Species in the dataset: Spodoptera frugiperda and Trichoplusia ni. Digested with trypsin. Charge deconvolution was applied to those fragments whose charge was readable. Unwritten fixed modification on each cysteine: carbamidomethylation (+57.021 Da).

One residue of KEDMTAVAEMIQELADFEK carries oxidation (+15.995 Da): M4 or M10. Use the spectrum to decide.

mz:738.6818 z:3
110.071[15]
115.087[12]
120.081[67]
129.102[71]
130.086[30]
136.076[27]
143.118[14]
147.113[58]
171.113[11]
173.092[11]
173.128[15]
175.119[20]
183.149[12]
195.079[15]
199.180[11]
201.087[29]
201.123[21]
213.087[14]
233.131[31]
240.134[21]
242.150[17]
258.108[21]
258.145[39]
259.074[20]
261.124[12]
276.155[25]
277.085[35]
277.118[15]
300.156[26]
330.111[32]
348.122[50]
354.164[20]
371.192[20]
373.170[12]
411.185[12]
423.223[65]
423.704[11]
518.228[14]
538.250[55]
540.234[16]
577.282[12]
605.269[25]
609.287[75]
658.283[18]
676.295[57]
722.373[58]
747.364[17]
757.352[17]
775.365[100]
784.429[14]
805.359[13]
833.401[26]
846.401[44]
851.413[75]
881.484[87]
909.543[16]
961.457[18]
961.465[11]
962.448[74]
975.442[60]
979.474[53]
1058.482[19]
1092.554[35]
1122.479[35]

The site is M10, and the peptide is written KEDMTAVAEM(ox)IQELADFEK. It is M10, and not M4, that fits b6 at 676.295, b7 at 775.365 and b9 at 975.442.

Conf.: very strong
Explained peaks: F immonium (120.081), y1-H2O (129.102), y1-NH3 (130.086), int(AV-CO) (143.118), y1 (147.113), int(AV) (171.113), int(TA) (173.092), int(AE) (201.087), int(M(ox)I-CO) (233.131), b2-H2O (240.134), int(IQ) (242.150), int(QE) (258.108), b2 (258.145), int(EM(ox)-H2O) (259.074), int(M(ox)I) (261.124), y2 (276.155), int(EM(ox)) (277.085), int(FE) (277.118), int(VAE) (300.156), int(DMT-H2O) (330.111), int(DMT) (348.122), int(IQE) (371.192), b3 (373.170), y3 (423.223), b8++ (423.704), int(EM(ox)IQ) (518.228), y4 (538.250), y5 (609.287), b6-H2O (658.283), b6 (676.295), y6 (722.373), a7 (747.364), b7-H2O (757.352), b7 (775.365), y7-H2O (833.401), b8 (846.401), y7 (851.413), y8-H2O (961.465), y8-NH3 (962.448), b9 (975.442), y8 (979.474), b10-CH4SO (1058.482), y9 (1092.554), b10 (1122.479)